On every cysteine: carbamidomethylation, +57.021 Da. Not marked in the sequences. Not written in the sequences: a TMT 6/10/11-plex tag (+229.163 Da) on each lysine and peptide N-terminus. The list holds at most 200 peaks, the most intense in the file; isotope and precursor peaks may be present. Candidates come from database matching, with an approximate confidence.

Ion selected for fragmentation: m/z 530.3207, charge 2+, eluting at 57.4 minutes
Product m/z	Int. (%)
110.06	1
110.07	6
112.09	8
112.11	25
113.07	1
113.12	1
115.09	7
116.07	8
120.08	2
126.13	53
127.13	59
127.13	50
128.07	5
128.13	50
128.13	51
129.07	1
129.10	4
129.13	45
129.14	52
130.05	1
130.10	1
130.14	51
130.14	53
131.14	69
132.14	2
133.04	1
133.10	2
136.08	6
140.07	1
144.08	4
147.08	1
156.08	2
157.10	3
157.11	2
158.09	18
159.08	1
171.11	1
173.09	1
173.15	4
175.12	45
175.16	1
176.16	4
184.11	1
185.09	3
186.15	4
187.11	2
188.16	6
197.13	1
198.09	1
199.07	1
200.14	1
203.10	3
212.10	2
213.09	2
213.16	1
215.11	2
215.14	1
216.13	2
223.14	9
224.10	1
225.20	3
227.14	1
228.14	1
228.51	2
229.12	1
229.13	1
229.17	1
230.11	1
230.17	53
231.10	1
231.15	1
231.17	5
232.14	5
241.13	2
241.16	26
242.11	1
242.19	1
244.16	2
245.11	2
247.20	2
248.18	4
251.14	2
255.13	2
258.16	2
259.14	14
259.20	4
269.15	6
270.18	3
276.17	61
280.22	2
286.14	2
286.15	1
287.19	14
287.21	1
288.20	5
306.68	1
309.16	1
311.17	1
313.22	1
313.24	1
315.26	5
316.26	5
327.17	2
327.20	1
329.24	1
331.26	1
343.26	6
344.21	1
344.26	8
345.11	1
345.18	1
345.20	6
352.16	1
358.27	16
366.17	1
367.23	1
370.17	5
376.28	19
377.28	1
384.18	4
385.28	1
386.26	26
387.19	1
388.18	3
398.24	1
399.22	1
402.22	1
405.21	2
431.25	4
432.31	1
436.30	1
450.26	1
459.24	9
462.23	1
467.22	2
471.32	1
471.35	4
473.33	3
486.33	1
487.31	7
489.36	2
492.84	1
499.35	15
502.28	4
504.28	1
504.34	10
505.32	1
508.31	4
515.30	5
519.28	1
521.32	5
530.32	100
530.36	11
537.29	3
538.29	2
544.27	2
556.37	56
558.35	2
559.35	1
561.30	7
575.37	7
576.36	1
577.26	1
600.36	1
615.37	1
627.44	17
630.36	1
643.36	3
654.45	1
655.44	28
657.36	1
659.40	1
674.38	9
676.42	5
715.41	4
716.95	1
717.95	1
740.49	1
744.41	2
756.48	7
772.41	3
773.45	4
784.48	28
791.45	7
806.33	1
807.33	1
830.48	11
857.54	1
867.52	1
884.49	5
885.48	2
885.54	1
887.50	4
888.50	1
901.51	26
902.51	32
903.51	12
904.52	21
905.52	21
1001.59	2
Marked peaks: 175.12: y1, 276.17: y2, 405.21: y3, 504.28: y4, 561.30: y5, 674.38: y6, 773.45: y7, 287.19: b1, 386.26: b2, 499.35: b3, 556.37: b4, 655.44: b5, 784.48: b6, 157.11: y1-H2O, 158.09: y1-NH3, 258.16: y2-H2O, 259.14: y2-NH3, 388.18: y3-NH3, 544.27: y5-NH3, 657.36: y6-NH3, 867.52: b7-H2O, 259.20: a1, 358.27: a2, 471.35: a3, 627.44: a5, 756.48: a6, 521.32: precursor-H2O++, 530.32: precursor++, 129.10: internal GV-CO, 157.10: internal GV, 171.11: internal IG, 203.10: internal ET-CO, 213.09: internal ET-H2O, 213.16: internal VI, 229.12: internal VE, 231.10: internal ET, 270.18: internal VIG, 286.14: internal GVE, 387.19: internal GVET, 399.22: internal IGVE, 112.09: imm R-NH3, 230.17: intact tag, 126.13: reporter, 127.13: reporter, 127.13: reporter, 128.13: reporter, 128.13: reporter, 129.13: reporter, 129.14: reporter, 130.14: reporter, 130.14: reporter, 131.14: reporter, 132.14: reporter M+1, 231.17: intact tag M+1
Best match: GVIGVETR (confidence 0.99)
Chemical formula: C43[13C]4H83N12[15N]O14 | Cleavages seen: 7 of 7 | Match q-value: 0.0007 | Species: Saccharomyces cerevisiae | Precursor neutral mass: 1058.627 Da | Cleavage: one end was not made by the enzyme | Order not fixed by the main ion series: none

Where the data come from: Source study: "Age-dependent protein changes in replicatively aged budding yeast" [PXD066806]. The sample material stems from Saccharomyces cerevisiae. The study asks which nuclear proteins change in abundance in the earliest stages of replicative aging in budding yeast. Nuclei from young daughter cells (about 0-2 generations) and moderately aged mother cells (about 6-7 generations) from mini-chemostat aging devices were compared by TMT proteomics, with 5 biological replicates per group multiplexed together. The proteins were cleaved with trypsin. The instrument in this experiment was Q Exactive.